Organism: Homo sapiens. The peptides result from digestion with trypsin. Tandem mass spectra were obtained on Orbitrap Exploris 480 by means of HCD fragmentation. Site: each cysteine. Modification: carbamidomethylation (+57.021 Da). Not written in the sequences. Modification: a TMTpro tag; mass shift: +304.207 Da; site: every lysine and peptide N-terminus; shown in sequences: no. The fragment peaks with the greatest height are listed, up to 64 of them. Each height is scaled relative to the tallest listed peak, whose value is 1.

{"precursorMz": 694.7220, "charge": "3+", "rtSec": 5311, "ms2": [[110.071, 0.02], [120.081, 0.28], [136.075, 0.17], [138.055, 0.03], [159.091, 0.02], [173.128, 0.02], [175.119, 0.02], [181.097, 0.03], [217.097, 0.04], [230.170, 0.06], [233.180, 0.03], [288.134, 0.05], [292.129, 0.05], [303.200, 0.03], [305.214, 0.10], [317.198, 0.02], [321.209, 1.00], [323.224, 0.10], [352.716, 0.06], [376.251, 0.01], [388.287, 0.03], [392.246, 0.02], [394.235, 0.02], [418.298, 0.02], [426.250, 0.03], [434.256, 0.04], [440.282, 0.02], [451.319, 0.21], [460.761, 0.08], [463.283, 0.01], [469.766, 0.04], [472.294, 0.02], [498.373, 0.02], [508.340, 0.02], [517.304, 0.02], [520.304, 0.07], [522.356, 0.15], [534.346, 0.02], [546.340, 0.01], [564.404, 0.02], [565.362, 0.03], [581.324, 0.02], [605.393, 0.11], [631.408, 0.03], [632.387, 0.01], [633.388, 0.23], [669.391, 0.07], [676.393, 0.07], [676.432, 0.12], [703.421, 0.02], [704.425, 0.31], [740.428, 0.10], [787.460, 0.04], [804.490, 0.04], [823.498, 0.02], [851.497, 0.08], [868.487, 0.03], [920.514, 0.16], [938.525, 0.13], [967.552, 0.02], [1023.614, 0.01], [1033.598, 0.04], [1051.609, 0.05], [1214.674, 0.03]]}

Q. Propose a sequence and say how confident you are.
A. SAGLAFSLYQAM[Oxidation]AK, probability 0.99

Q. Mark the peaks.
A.
- b5, 704.425
- Imm-F, 120.081
- b4, 633.388
- y1, 451.319
- Imm-Y, 136.075
- b7-H2O, 920.514
- y2, 522.356
- b7, 938.525
- a5, 676.432
- a4, 605.393
- whole tag, 305.214
- y4, 740.428
- b6, 851.497
- b3, 520.304
- y3, 669.391
- b8, 1051.609
- int YQ, 292.129
- b8-H2O, 1033.598
- y5-CH4SO, 804.490
- y5, 868.487
- b9, 1214.674
- b1, 392.246
- a6, 823.498
- y6-CH4SO, 967.552
- a8, 1023.614
- b2, 463.283

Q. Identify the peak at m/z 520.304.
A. m/z 520.304 is b3: the first 3 residues (SAG), charge 1+.

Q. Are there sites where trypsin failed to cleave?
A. There are none.

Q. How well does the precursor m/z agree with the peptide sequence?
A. Error -1.7 ppm vs. calculated m/z 694.7232.